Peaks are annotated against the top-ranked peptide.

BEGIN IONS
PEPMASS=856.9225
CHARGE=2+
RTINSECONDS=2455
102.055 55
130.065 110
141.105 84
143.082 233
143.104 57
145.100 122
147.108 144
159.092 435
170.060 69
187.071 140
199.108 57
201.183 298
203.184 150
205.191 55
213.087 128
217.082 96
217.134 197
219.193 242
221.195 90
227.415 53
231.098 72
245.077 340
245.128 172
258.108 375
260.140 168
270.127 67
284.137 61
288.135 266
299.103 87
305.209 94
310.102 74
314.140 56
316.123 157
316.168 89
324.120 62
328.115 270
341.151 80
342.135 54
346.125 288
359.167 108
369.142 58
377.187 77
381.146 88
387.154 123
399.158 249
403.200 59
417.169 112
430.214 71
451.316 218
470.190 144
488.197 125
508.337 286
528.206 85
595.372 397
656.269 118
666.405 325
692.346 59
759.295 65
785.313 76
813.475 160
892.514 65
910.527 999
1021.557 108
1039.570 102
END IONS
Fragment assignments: y1 +K(+304.21) 451.316 | y2 +G 508.337 | y3 +S 595.372 | y4 +A 666.405 | y5 +F 813.475 | y6 +P 910.527 | y7 +E 1039.570 | b2 +AA 143.082 | b3 +D 258.108 | b4 +E 387.154 | b5 +T 488.197 | y6-H2O 892.514 | y7-H2O 1021.557 | b4-H2O 369.142 | b5-H2O 470.190 | b6-H2O 656.269 | b7-H2O 785.313 | internal-AD 187.071 | internal-ET-H2O 213.087 | internal-DE-CO 217.082 | internal-PF-CO 217.134 | internal-ET 231.098 | internal-DE 245.077 | internal-PF 245.128 | internal-TW-CO 260.140 | internal-TW 288.135 | internal-PFA 316.168 | internal-DET-H2O 328.115 | internal-DET 346.125 | internal-PFAS 403.200 | imm. E 102.055 | imm. W 159.092
Plausible peptides:
1. AADETWEPFASGK(+304.21) (0.99)
Mods: an iTRAQ 8-plex tag on K13 | Chemical formula: C70[13C]7H113N18[15N]O25 | Precursor error: -3.3 ppm | Bonds covered: 11 of 12 | Precursor neutral mass: 1711.830 Da | Stretches of unproven order: none

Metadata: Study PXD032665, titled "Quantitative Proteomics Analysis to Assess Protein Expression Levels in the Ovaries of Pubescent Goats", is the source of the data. Organism(s): Capra hircus. Recorded for this sample: strain: Anhui white goat; material: ovary; itraq mix: prepubertal and pubertal ovaries. Proteins were proteolysed with trypsin. Recorded on Q Exactive HF.